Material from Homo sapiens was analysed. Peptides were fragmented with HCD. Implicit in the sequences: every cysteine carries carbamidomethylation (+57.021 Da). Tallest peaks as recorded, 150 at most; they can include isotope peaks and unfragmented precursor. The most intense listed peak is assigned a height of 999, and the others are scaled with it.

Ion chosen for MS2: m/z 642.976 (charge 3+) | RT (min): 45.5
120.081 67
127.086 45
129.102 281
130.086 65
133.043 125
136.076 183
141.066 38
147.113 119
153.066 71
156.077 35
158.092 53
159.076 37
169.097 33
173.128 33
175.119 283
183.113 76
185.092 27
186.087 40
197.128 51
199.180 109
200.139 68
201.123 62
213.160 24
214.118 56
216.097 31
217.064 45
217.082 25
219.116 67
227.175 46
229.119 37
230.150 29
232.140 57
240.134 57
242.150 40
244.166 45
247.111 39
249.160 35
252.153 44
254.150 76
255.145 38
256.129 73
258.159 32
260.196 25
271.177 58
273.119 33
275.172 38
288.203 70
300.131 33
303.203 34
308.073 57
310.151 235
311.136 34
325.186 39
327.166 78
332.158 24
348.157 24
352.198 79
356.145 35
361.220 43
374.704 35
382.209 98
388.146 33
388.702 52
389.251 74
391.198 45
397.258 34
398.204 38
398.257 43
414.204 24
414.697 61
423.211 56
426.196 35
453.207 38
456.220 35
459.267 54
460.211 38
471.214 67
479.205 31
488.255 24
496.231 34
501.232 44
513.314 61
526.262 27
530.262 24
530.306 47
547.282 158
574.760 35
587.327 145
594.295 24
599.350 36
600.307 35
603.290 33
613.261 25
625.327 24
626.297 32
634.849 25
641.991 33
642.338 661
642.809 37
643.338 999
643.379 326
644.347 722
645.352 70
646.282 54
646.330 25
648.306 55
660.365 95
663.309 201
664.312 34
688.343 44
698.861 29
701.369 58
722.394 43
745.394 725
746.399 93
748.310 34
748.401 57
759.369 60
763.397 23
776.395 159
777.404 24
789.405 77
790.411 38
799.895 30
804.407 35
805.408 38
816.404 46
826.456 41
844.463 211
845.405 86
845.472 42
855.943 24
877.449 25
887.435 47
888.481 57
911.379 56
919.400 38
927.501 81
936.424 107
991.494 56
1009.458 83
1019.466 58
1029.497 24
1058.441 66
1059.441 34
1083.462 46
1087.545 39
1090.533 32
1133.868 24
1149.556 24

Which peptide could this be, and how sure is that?
KFDTGNLCM[Oxidation]VTGGANLGR, probability 99%

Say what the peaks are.
745.394 y8, 175.119 y1, 844.463 y9, 663.309 b6, 776.395 b7, 587.327 y6, 133.043 immonium C(cam), 936.424 b8, 746.399 y8 isotope, 927.501 y10-CH4SO, 120.081 immonium F, 759.369 b7-NH3, 1019.466 b9-CH4SO, 748.401 a7, 232.140 y2, 991.494 y10, 646.282 b6-NH3, 459.267 y4, 158.092 y1-NH3, 388.702 b7++, 530.306 y5, 1083.462 b9, 391.198 b3, 845.472 y9 isotope, 826.456 y9-H2O, 186.087 GGA internal, 919.400 b8-NH3, 664.312 b6 isotope, 300.131 GGAN internal, 388.146 DTGN internal, 273.119 TGN internal, 258.159 b2-H2O, 216.097 TGG internal, 332.158 b6++, 348.157 M[Oxidation]VT internal, 777.404 b7 isotope

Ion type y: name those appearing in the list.
y1, y2, y4, y5, y6, y8, y9 and y10.

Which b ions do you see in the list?
b3, b6, b7, b8 and b9.

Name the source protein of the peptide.
Small ribosomal subunit protein eS4, X isoform (RPS4X, P62701), residues 174 to 191.